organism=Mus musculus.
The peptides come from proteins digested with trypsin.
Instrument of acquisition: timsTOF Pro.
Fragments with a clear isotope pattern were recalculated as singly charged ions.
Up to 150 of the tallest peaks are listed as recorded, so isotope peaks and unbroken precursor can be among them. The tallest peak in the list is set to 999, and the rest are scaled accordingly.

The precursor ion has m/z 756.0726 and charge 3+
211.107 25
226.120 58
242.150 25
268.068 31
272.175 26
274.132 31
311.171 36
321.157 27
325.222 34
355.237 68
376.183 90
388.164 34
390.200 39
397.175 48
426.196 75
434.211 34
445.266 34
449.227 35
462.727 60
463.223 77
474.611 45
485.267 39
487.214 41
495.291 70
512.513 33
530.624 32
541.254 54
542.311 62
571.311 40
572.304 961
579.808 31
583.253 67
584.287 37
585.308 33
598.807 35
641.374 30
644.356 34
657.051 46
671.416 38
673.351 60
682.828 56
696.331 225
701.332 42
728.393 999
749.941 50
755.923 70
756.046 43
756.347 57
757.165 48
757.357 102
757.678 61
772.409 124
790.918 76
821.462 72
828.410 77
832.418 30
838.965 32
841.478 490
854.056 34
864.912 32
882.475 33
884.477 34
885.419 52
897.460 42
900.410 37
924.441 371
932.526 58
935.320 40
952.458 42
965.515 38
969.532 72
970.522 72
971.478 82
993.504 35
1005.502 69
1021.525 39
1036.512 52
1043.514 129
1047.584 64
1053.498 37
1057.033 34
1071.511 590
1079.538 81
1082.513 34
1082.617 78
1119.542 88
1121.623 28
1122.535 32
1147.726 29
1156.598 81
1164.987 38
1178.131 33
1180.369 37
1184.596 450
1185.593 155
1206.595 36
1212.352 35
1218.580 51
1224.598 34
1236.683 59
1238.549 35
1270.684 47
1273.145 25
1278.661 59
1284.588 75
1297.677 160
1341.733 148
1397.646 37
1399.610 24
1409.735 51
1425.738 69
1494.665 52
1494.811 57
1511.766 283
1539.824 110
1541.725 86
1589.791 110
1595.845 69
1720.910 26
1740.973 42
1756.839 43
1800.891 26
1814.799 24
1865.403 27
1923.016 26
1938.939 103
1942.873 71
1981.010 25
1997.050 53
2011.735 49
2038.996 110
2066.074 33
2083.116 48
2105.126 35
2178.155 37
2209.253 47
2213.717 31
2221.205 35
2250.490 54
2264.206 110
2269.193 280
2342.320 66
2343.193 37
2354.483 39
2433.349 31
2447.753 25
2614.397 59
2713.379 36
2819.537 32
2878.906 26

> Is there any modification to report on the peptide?
No reportable modification.

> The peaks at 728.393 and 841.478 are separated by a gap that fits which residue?
Gap of 113.085 observed, consistent with residue mass 113.084 for leucine or isoleucine (L/I).

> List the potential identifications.
1. SAGHTEIVEFLLQLGVPVNDK (confidence 99%)

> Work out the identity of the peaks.
ion	m/z
int LQ	242.15
int PVN	311.17
int LLQ	355.24
y3	376.18
int EFL	390.20
int PVND	426.20
b9^2	462.73
y9^2	485.27
y5	572.30
b6	583.25
b7	696.33
y7	728.39
y8	841.48
b9	924.44
y9	969.53
a10	1043.51
b10-H2O	1053.50
b10	1071.51
y10	1082.62
a11	1156.60
b11	1184.60
b11 iso1	1185.59
b12	1297.68
b13	1425.74
b15	1595.85

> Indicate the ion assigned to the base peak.
The peak at m/z 728.393 is assigned to y7, which represents the last 7 residues (GVPVNDK), charge 1+.